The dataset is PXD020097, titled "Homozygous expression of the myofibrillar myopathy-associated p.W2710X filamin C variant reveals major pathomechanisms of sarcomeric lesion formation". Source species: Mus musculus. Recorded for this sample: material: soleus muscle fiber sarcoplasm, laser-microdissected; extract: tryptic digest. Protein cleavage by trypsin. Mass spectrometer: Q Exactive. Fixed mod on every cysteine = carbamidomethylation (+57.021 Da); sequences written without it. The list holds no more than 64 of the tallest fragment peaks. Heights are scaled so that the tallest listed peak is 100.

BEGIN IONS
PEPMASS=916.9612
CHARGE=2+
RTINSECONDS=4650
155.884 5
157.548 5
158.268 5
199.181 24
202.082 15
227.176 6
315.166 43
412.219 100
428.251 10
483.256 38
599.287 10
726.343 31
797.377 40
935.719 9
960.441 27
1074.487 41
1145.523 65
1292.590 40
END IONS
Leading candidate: LLSNLFANYAGADAPAD(-h2o)K, probability 85%
Elemental formula: C83H125N21O26
Monoisotopic mass: 1831.9105 Da
Cleavages seen: 11 of 17
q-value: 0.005
From protein: Myosin-7 (Myh7, Q91Z83)
Position in protein: 616-633
Species: Mus musculus
Observed mass: 1831.908 Da
Stretches of unproven order: S3-N4, G11-D13, A16-K18
Peak annotations: 199.18 a(2) | 202.08 int. SN | 227.18 b(2) | 315.17 y(3) | 412.22 y(4) | 428.25 b(4) | 483.26 y(5) | 726.34 y(8) | 797.38 y(9) | 960.44 y(10) | 1074.49 y(11) | 1145.52 y(12) | 1292.59 y(13)